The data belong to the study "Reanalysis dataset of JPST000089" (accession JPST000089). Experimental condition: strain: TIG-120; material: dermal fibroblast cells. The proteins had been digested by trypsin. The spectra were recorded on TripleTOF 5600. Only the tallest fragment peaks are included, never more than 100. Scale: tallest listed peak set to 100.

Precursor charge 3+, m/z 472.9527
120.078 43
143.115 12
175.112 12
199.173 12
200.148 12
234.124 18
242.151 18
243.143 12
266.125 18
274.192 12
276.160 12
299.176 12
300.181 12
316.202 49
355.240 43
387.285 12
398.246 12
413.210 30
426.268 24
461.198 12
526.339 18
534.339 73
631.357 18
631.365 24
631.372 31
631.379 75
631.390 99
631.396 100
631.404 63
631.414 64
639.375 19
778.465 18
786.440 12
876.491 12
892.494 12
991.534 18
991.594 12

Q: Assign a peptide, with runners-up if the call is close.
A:
#1 ILQAVNFPFLVR (99%)

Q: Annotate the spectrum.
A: 120.078 immonium F, 274.192 y2, 316.202 y5(2+), 355.240 b3, 426.268 b4, 534.339 y4, 631.390 y5, 639.375 b6, 778.465 y6, 786.440 b7, 892.494 y7

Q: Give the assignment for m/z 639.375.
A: Peak m/z 639.375 -> b6: the first 6 residues (ILQAVN), charge 1+.

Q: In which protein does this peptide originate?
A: cAMP-dependent protein kinase catalytic subunit beta (PRKACB, P22694), residues 95 to 106.